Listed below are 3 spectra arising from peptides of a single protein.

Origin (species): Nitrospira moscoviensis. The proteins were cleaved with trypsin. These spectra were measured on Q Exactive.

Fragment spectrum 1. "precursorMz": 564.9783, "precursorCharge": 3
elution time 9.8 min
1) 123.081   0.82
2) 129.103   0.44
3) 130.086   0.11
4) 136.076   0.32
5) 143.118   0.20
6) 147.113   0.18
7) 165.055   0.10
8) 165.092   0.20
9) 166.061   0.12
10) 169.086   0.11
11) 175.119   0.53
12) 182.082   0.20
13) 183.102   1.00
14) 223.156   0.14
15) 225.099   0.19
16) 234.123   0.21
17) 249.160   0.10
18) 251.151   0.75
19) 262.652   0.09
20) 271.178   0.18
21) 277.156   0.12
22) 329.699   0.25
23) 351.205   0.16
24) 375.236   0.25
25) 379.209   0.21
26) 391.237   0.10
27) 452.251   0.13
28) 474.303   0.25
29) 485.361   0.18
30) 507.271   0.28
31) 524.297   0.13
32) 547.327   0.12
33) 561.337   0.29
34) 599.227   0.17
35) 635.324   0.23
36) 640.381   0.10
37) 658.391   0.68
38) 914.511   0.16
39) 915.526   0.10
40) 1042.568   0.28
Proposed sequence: LTWLHQGAQPSVTVR
Est. probability: 99%
What each peak is:
175.12	y1
329.70	y6^2+
375.24	y3
379.21	LHQ internal
474.30	y4
561.34	y5
640.38	y6-H2O
658.39	y6
914.51	y9
1042.57	y10

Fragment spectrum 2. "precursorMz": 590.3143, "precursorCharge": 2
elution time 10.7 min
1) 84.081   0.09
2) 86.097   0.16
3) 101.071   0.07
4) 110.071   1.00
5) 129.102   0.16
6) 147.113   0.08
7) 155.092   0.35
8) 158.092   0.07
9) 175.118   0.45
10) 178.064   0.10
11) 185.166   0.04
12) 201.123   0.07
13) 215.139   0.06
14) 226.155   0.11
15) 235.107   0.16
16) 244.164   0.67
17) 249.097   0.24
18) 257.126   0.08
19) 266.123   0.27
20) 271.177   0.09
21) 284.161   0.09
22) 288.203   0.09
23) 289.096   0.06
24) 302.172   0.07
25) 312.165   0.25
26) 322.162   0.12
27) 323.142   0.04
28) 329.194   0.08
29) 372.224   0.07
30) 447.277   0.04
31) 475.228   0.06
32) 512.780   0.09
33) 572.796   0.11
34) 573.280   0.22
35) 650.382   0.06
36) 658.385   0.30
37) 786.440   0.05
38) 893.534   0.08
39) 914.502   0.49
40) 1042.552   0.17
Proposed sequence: HQGAQPSVTVR
Est. probability: 99%
What each peak is:
101.07	imm(Q)
110.07	imm(H)
158.09	y1-NH3
175.12	y1
201.12	VT internal
249.10	b2-NH3
266.12	b2
284.16	PSV internal
323.14	b3
512.78	y10-H2O^2+
658.39	y6
786.44	y7
914.50	y9
1042.55	y10

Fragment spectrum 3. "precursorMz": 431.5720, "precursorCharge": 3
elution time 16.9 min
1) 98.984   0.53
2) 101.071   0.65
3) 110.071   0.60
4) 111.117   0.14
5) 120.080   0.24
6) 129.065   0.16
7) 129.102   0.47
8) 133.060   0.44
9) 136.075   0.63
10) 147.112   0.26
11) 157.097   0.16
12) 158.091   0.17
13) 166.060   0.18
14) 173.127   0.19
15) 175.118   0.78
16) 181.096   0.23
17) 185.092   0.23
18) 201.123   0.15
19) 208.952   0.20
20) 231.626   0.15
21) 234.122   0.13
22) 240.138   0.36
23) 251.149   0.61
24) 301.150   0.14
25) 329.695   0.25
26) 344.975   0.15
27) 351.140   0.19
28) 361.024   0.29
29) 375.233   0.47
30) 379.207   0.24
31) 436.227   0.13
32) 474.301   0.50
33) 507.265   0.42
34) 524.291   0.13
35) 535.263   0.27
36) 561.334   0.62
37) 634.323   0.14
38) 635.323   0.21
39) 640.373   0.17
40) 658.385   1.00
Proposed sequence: LHQGAQPSVTVR
Est. probability: 99%
What each peak is:
101.07	imm(Q)
110.07	imm(H)
129.07	GA internal
157.10	PS-CO internal
158.09	y1-NH3
173.13	VT-CO internal
175.12	y1
185.09	PS internal
201.12	VT internal
251.15	b2
329.70	y6^2+
375.23	y3
379.21	b3
436.23	b4
474.30	y4
507.27	b5
561.33	y5
635.32	b6
640.37	y6-H2O
658.39	y6

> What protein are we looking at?
Small ribosomal subunit protein bS16 (rpsP, A0A0K2GGK0).

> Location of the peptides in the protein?
LTWLHQGAQPSVTVR (57-71), LHQGAQPSVTVR (60-71), HQGAQPSVTVR (61-71).

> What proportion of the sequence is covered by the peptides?
covered=15; length=96 residues; coverage=16%